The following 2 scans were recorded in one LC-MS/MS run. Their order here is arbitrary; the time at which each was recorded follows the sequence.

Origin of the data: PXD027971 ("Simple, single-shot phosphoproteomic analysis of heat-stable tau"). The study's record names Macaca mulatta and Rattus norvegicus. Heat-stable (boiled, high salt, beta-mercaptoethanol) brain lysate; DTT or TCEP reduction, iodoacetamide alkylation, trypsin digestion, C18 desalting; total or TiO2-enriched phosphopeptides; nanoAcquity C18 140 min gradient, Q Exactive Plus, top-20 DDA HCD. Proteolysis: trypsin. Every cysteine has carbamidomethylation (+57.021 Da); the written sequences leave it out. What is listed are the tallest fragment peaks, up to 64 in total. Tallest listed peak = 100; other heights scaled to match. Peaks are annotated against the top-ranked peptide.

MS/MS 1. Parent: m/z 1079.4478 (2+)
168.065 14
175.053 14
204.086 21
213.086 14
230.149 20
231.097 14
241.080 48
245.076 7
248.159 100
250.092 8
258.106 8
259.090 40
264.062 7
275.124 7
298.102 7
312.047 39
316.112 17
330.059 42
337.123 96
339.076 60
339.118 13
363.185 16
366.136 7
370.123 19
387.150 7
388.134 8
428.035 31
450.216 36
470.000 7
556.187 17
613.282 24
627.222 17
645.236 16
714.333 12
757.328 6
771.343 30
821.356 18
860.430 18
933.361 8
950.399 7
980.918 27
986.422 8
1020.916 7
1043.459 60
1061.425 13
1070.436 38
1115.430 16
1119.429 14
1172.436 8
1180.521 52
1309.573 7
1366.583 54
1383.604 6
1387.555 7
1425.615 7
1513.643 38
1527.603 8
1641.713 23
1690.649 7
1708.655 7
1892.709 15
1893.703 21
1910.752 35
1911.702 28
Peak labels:
248.16  y2
363.19  y3
450.22  y4
613.28  y5
714.33  y6
771.34  y7
1043.46  y10
1180.52  y11
1309.57  y12
1366.58  y13
1513.64  y14
757.33  y14^2+
1641.71  y16
821.36  y16^2+
950.40  y18^2+
259.09  b2
388.13  b3
645.24  b6
1115.43  b10
1172.44  b11
1387.56  b13
1708.66  b16
1910.75  b18
230.15  y2-18
241.08  b2-18
370.12  b3-18
556.19  b5-18
627.22  b6-18
1527.60  b15-18
1690.65  b16-18
1892.71  b18-18
1893.70  b18-17
231.10  a2
1070.44  precursor-18^2+
258.11  internal EGA
298.10  internal EEG-18
316.11  internal EEG
387.15  internal EEGA
Interpretation: EEEEGAFGEHGSQGTYSDTK
P(correct): 0.99
Elution time: 55.1 minutes

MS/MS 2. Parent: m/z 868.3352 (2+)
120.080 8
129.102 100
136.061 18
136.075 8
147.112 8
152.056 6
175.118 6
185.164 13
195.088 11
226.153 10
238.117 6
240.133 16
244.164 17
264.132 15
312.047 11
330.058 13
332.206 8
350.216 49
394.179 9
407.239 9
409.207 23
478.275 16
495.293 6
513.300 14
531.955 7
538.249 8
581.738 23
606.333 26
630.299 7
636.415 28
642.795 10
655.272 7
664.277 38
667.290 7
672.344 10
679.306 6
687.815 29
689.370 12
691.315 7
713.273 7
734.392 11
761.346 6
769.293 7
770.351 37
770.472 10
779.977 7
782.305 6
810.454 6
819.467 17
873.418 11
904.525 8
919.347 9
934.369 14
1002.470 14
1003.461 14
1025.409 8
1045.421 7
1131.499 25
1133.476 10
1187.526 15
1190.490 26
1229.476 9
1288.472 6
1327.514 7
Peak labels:
409.21  y3
538.25  y4
667.29  y5
350.22  b3
407.24  b4
478.28  b5
606.33  b6
394.18  b7^2+
1288.47  y11-98
713.27  y12-98^2+
332.21  b3-18
689.37  b7-98
1229.48  b11-98
185.16  a2
120.08  immonium F
Interpretation: VLHGAQT(ph)S(ph)DEEKDF
P(correct): 0.99
Elution time: 67.3 minutes